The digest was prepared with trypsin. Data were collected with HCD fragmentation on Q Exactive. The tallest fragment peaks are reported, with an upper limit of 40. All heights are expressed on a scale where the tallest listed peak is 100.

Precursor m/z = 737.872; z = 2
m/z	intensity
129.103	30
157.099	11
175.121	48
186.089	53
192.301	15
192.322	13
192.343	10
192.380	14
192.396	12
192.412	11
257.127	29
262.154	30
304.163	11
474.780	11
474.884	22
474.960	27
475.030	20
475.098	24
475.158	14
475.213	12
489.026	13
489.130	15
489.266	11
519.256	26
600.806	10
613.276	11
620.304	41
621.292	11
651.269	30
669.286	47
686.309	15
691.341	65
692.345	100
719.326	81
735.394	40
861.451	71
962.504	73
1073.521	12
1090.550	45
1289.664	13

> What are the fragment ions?
175.12: y1 +R | 304.16: y2 +E | 519.26: y4 +NT | 620.30: y5 +T | 691.34: y6 +A | 861.45: y8 +GL | 962.50: y9 +T | 1090.55: y10 +Q | 1289.66: y12 +AQ | 186.09: b2 +GQ | 257.13: b3 +A | 1073.52: y10-NH3 | 600.81: y11-H2O++

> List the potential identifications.
1) GQAQQTGLATNTER	high

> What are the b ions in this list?
b2 and b3.

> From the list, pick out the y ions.
y1, y2, y4, y5, y6, y8, y9, y10 and y12.

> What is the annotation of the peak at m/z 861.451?
The ion y8 accounts for m/z 861.451: the last 8 residues (GLATNTER), charge 1+.